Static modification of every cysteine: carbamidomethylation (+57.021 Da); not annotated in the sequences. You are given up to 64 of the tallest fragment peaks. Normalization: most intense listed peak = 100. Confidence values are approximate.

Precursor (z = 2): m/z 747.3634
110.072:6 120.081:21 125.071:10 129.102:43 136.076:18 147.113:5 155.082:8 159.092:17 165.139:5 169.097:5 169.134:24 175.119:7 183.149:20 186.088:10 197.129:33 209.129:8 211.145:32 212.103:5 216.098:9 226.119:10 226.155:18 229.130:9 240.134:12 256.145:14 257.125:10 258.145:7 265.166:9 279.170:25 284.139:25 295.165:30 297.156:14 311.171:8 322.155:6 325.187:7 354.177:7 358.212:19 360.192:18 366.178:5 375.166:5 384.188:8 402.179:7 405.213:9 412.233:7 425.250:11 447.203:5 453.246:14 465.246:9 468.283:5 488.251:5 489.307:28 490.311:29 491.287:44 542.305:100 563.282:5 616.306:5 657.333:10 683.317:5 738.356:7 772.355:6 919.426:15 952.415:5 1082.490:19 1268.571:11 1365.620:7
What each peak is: 175.12 y(1), 542.31 y(5), 657.33 y(6), 772.36 y(7), 919.43 y(8), 1082.49 y(9), 1268.57 y(10), 1365.62 y(11), 683.32 y(11)(2+), 226.16 b(2), 412.23 b(3), 952.42 b(7), 209.13 b(2)-NH3, 738.36 p-H2O(2+), 311.17 internal PVN, 447.20 internal PWY, 120.08 imm(F), 136.08 imm(Y), 159.09 imm(W)
Call: KPWYFDDPVNGR
P(correct): 0.99
Modifications: none
Calculated monoisotopic mass: 1492.7099 Da
Error: +1.6 ppm
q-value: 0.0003
Precursor neutral mass: 1492.712 Da

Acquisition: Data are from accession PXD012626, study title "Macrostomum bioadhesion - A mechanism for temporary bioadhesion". Material from Macrostomum lignano was analysed. Recorded for this sample: strain: DV1. The peptides result from digestion with trypsin. Mass spectrometer Q Exactive, fragmentation HCD.